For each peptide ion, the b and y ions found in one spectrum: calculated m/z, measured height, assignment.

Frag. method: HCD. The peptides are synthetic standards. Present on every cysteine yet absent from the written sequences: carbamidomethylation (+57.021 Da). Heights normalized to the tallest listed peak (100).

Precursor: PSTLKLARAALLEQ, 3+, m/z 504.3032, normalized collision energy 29
[147.076,87] "y1"
[185.092,8] "b2"
[276.119,6] "y2"
[286.140,10] "b3"
[389.203,1] "y3"
[399.224,6] "b4"
[434.274,2] "b8²⁺"
[469.793,3] "b9²⁺"
[505.311,33] "b10²⁺"
[527.319,4] "b5"
[561.853,100] "b11²⁺"
[618.395,77] "b12²⁺"
[640.403,3] "b6"
[682.917,72] "b13²⁺"
[707.425,2] "y13²⁺"
[867.541,1] "b8"
[1009.615,3] "b10"
[1122.699,7] "b11"
[1235.783,1] "b12"

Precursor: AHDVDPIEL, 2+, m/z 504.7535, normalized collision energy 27
[132.102,42] "y1"
[209.103,9] "b2"
[261.145,29] "y2"
[318.143,35] "b6²⁺"
[324.130,11] "b3"
[374.685,9] "b7²⁺"
[423.199,18] "b4"
[439.206,17] "b8²⁺"
[471.281,3] "y4"
[538.226,89] "b5"
[635.278,88] "b6"
[748.362,100] "b7"
[877.405,38] "b8"

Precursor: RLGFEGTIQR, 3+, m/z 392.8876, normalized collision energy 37
[175.119,56] "y1"
[208.634,3] "y3²⁺"
[270.192,11] "b2"
[303.178,75] "y2"
[327.214,100] "b3"
[416.262,60] "y3"
[474.282,99] "b4"
[517.309,18] "y4"
[574.331,55] "y5"
[603.325,22] "b5"
[660.346,18] "b6"
[703.373,5] "y6"
[761.394,3] "b7"

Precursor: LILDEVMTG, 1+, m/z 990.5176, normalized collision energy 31
[177.087,12] "y2"
[227.175,100] "b2"
[308.127,15] "y3"
[340.259,17] "b3"
[455.286,53] "b4"
[584.329,67] "b5"
[683.397,40] "b6"
[915.486,4] "b8"

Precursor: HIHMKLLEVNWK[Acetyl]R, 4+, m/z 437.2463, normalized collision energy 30
[175.119,50] "y1"
[194.608,4] "b3²⁺"
[251.150,33] "b2"
[266.156,11] "y3²⁺"
[323.177,4] "y4²⁺"
[324.176,10] "b5²⁺"
[345.224,74] "y2"
[380.718,14] "b6²⁺"
[388.209,15] "b3"
[501.781,45] "b8²⁺"
[519.250,10] "b4"
[531.304,100] "y3"
[551.315,19] "b9²⁺"
[608.337,4] "b10²⁺"
[645.347,58] "y4"
[647.345,11] "b5"
[744.415,3] "y5"
[760.429,8] "b6"

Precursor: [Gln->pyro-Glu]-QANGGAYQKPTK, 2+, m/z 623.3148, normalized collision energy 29
[147.113,22] "y1"
[183.076,4] "b2"
[248.160,15] "y2"
[297.119,25] "b3"
[345.213,100] "y3"
[354.141,30] "b4"
[382.719,3] "y6²⁺"
[411.162,65] "b5"
[418.237,6] "y7²⁺"
[446.748,18] "y8²⁺"
[473.308,29] "y4"
[475.259,35] "y9²⁺"
[482.199,59] "b6"
[532.280,32] "y10²⁺"
[567.799,2] "y11²⁺"
[601.367,24] "y5"
[645.263,17] "b7"
[764.430,56] "y6"
[773.321,4] "b8"
[835.467,22] "y7"
[892.489,19] "y8"
[949.510,15] "y9"
[998.469,5] "b10"
[1099.517,5] "b11"

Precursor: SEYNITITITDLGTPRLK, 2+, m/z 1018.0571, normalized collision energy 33
[147.113,14] "y1"
[217.082,34] "b2"
[380.145,21] "b3"
[494.188,42] "b4"
[513.351,21] "y4"
[607.272,26] "b5"
[614.398,6] "y5"
[671.420,18] "y6"
[708.320,12] "b6"
[714.925,5] "y13²⁺"
[771.467,3] "y14²⁺"
[784.504,53] "y7"
[821.404,4] "b7"
[828.488,4] "y15²⁺"
[899.531,13] "y8"
[922.452,4] "b8"
[1000.579,47] "y9"
[1113.663,25] "y10"
[1214.710,100] "y11"
[1327.794,44] "y12"
[1428.842,94] "y13"
[1541.926,13] "y14"
[1655.969,5] "y15"